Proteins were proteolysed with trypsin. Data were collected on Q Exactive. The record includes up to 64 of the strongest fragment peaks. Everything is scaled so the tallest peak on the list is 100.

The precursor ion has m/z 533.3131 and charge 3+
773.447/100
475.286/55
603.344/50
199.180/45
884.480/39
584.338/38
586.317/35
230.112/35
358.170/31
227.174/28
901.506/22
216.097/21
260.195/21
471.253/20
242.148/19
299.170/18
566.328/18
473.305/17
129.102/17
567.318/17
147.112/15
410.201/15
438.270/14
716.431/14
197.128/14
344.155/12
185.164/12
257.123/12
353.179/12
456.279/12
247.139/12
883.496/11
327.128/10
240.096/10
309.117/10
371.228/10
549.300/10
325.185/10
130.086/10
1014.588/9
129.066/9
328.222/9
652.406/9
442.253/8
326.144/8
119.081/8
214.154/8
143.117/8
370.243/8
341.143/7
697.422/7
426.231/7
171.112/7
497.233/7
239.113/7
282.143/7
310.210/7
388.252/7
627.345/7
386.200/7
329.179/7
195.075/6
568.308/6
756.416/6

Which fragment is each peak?
147.112 -> y1+, 260.195 -> y2+, 388.252 -> y3+, 475.286 -> y4+, 603.344 -> y5+, 716.431 -> y6+, 773.447 -> y7+, 901.506 -> y8+, 1014.588 -> y9+, 227.174 -> b2+, 328.222 -> b3+, 456.279 -> b4+, 584.338 -> b5+, 697.422 -> b6+, 129.102 -> y1-H2O+, 130.086 -> y1-NH3+, 370.243 -> y3-H2O+, 371.228 -> y3-NH3+, 586.317 -> y5-NH3+, 756.416 -> y7-NH3+, 883.496 -> y8-H2O+, 884.480 -> y8-NH3+, 442.253 -> y8-H2O++, 627.345 -> y11-NH3++, 310.210 -> b3-H2O+, 438.270 -> b4-H2O+, 566.328 -> b5-H2O+, 199.180 -> a2+, 143.117 -> int GL-CO, 171.112 -> int GL, 214.154 -> int QI-CO, 216.097 -> int QS, 230.112 -> int TQ, 242.148 -> int QI, 257.123 -> int QQ, 299.170 -> int IQG, 326.144 -> int QSQ-H2O, 329.179 -> int LQS, 344.155 -> int QSQ, 358.170 -> int TQQ, 386.200 -> int GLQS, 471.253 -> int LTQQ

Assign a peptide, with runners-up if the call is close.
LLTQQIQGLQSQLK - 0.99

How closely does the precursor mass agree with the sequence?
Theory gives m/z 533.3139; the error is then -1.5 ppm.

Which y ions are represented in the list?
y1, y2, y3, y4, y5, y6, y7, y8 and y9.